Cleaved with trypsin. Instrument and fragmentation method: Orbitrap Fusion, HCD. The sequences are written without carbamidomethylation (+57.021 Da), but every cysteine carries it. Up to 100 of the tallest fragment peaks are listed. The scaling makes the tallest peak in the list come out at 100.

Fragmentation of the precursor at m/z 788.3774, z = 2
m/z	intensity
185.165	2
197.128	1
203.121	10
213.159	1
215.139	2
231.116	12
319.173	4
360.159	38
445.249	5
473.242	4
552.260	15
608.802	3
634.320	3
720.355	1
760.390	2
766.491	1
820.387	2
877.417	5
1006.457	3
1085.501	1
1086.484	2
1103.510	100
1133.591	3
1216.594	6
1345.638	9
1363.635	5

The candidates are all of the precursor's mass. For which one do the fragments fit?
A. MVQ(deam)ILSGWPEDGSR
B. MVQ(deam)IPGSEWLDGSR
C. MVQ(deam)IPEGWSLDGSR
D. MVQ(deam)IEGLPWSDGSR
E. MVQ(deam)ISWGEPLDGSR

Final answer: C, MVQ(deam)IPEGWSLDGSR.

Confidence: 0.99
Ion assignments:
319.173: y3
634.320: y6
820.387: y7
877.417: y8
1006.457: y9
1103.510: y10
552.260: y10 2+
1216.594: y11
608.802: y11 2+
1345.638: y12
231.116: b2
360.159: b3
473.242: b4
1085.501: y10-H2O
1086.484: y10-NH3
203.121: a2
445.249: a4